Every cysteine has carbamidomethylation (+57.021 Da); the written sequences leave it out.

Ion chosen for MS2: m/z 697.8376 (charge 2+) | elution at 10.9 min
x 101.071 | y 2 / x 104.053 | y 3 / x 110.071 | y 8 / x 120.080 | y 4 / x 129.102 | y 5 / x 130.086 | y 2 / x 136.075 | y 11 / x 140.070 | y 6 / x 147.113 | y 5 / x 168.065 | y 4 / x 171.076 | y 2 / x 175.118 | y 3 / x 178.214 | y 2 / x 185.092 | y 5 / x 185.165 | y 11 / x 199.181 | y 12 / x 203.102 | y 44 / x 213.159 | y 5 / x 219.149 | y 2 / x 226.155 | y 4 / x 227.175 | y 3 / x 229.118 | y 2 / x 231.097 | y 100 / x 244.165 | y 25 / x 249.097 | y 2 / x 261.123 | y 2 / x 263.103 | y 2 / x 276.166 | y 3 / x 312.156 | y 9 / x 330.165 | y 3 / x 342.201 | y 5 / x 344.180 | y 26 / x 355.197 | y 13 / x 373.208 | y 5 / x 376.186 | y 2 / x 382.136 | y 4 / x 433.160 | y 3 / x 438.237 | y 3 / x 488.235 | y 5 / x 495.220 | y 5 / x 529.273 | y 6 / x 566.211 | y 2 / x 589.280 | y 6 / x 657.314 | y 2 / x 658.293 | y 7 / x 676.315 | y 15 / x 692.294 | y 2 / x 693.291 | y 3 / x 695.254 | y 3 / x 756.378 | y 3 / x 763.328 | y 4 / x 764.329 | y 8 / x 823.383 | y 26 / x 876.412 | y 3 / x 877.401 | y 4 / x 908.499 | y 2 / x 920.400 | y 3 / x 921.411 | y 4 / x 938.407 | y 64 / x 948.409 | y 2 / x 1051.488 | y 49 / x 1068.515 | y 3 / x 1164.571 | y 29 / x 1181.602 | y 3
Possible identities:
  TEIIDFSTDEPK, probability 99%
Modifications: none
Monoisotopic mass: 1393.6613 Da
Precursor error: -0.5 ppm
Explained intensity: 76%
Neutral mass: 1393.661 Da
What each peak is:
x 101.071 | y 2 | annotation unknown / x 104.053 | y 3 | annotation unknown / x 110.071 | y 8 | annotation unknown / x 120.080 | y 4 | annotation immonium F / x 129.102 | y 5 | annotation y1-H2O / x 130.086 | y 2 | annotation y1-NH3 / x 136.075 | y 11 | annotation unknown / x 140.070 | y 6 | annotation unknown / x 147.113 | y 5 | annotation y1 / x 168.065 | y 4 | annotation unknown / x 171.076 | y 2 | annotation unknown / x 175.118 | y 3 | annotation unknown / x 178.214 | y 2 | annotation unknown / x 185.092 | y 5 | annotation unknown / x 185.165 | y 11 | annotation unknown / x 199.181 | y 12 | annotation int II-CO / x 203.102 | y 44 | annotation a2 / x 213.159 | y 5 | annotation unknown / x 219.149 | y 2 | annotation unknown / x 226.155 | y 4 | annotation y2-H2O / x 227.175 | y 3 | annotation int II / x 229.118 | y 2 | annotation int ID / x 231.097 | y 100 | annotation b2 / x 244.165 | y 25 | annotation y2 / x 249.097 | y 2 | annotation unknown / x 261.123 | y 2 | annotation unknown / x 263.103 | y 2 | annotation int DF / x 276.166 | y 3 | annotation unknown / x 312.156 | y 9 | annotation unknown / x 330.165 | y 3 | annotation unknown / x 342.201 | y 5 | annotation int IID / x 344.180 | y 26 | annotation b3 / x 355.197 | y 13 | annotation y3-H2O / x 373.208 | y 5 | annotation y3 / x 376.186 | y 2 | annotation int IDF / x 382.136 | y 4 | annotation unknown / x 433.160 | y 3 | annotation unknown / x 438.237 | y 3 | annotation unknown / x 488.235 | y 5 | annotation y4 / x 495.220 | y 5 | annotation unknown / x 529.273 | y 6 | annotation unknown / x 566.211 | y 2 | annotation unknown / x 589.280 | y 6 | annotation y5 / x 657.314 | y 2 | annotation unknown / x 658.293 | y 7 | annotation y6-H2O / x 676.315 | y 15 | annotation y6 / x 692.294 | y 2 | annotation unknown / x 693.291 | y 3 | annotation unknown / x 695.254 | y 3 | annotation unknown / x 756.378 | y 3 | annotation unknown / x 763.328 | y 4 | annotation unknown / x 764.329 | y 8 | annotation unknown / x 823.383 | y 26 | annotation y7 / x 876.412 | y 3 | annotation unknown / x 877.401 | y 4 | annotation unknown / x 908.499 | y 2 | annotation unknown / x 920.400 | y 3 | annotation y8-H2O / x 921.411 | y 4 | annotation y8-H2O isotope / x 938.407 | y 64 | annotation y8 / x 948.409 | y 2 | annotation unknown / x 1051.488 | y 49 | annotation y9 / x 1068.515 | y 3 | annotation unknown / x 1164.571 | y 29 | annotation y10 / x 1181.602 | y 3 | annotation unknown

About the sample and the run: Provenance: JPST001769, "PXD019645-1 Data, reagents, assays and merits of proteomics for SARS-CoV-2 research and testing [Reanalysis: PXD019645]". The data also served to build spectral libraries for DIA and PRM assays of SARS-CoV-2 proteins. The digesting enzyme was trypsin. Spectrometer: Orbitrap Fusion Lumos.